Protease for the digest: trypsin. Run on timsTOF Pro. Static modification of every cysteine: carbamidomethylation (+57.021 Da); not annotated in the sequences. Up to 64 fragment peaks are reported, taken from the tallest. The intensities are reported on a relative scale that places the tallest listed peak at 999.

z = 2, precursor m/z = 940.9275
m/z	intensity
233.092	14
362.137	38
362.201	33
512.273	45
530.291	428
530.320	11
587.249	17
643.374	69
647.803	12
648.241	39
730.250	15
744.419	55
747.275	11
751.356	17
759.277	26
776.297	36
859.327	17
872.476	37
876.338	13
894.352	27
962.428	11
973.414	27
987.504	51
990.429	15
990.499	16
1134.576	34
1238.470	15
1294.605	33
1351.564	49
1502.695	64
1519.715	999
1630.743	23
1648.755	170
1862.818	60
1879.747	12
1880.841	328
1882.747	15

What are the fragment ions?
233.092	b2
362.137	b3
362.201	y3
512.273	y5-H2O
530.291	y5
587.249	b5
643.374	y6
647.803	y11²⁺
648.241	int PQCFD
730.250	b6-NH3
744.419	y7
747.275	b6
751.356	y13-H2O²⁺
776.297	int PQCFDQ
872.476	y8
876.338	b7-H2O
894.352	b7
987.504	y9
1134.576	y10
1238.470	b10
1294.605	y11
1351.564	b11
1502.695	y13-NH3
1519.715	y13
1630.743	y14-H2O
1648.755	y14
1880.841	prec

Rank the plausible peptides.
{"TMEPQCFDQTLPASQK": "99%"}

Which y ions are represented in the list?
y3, y5, y6, y7, y8, y9, y10, y11, y13 and y14.

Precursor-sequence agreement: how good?
Calculated m/z 940.9295 implies an error of -2.1 ppm.

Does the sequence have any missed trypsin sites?
It has none.

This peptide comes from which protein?
Complement component C7 (c7a, A0A8C9X028, Sander lucioperca), residues 533 to 548.